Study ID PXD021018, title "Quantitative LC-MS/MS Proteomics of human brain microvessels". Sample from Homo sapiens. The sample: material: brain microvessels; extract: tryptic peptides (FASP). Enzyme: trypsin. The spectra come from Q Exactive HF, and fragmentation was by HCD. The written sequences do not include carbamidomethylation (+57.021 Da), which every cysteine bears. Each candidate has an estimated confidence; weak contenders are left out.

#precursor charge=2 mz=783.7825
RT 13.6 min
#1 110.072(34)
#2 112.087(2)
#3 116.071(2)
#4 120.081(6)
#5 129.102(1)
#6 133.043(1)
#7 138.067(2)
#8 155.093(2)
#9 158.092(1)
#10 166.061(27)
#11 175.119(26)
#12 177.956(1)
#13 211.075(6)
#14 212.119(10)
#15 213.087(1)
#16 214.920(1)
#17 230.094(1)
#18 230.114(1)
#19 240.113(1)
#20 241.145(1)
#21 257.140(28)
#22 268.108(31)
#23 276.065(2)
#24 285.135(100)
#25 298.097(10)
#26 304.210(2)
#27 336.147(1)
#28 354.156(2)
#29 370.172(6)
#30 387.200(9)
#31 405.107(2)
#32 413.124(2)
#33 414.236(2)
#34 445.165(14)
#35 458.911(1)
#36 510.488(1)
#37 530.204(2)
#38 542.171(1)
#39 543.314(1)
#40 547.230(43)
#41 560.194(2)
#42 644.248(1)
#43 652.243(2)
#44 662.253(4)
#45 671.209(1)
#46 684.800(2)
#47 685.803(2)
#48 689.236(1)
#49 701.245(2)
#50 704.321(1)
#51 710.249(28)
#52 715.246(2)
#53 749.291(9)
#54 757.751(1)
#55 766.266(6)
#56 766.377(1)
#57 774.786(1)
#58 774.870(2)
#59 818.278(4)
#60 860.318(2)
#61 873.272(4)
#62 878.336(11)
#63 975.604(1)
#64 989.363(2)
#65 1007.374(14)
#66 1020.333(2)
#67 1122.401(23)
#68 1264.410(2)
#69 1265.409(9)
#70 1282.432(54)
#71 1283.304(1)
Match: FHCDEESDCPDR, 99%
Calculated monoisotopic mass: 1565.5511 Da
Share of listed intensity explained: 79%
Bond coverage: 10 of 11
Protein match: Basement membrane-specific heparan sulfate proteoglycan core protein (HSPG2, P98160)
Residues: 386-397
Termini: one end was not made by the enzyme
Order taken from the database: P10-D11
Assigned peaks:
110.072	Imm-H
112.087	Imm-R-NH3
120.081	Imm-F
133.043	Imm-C(cam)
158.092	y1-NH3
175.119	y1
213.087	PD internal
257.140	a2
276.065	CD internal
285.135	b2
298.097	HC internal
370.172	y3-NH3
387.200	y3
405.107	CDE internal
413.124	HCD internal
445.165	b3
530.204	y4-NH3
542.171	HCDE internal
547.230	y4
560.194	b4
644.248	y5-H2O
662.253	y5
689.236	b5
701.245	y11-H2O++
710.249	y11++
749.291	y6
774.786	p-H2O++
818.278	b6
860.318	y7-H2O
878.336	y7
989.363	y8-H2O
1007.374	y8
1020.333	b8
1122.401	y9
1265.409	y10-NH3
1282.432	y10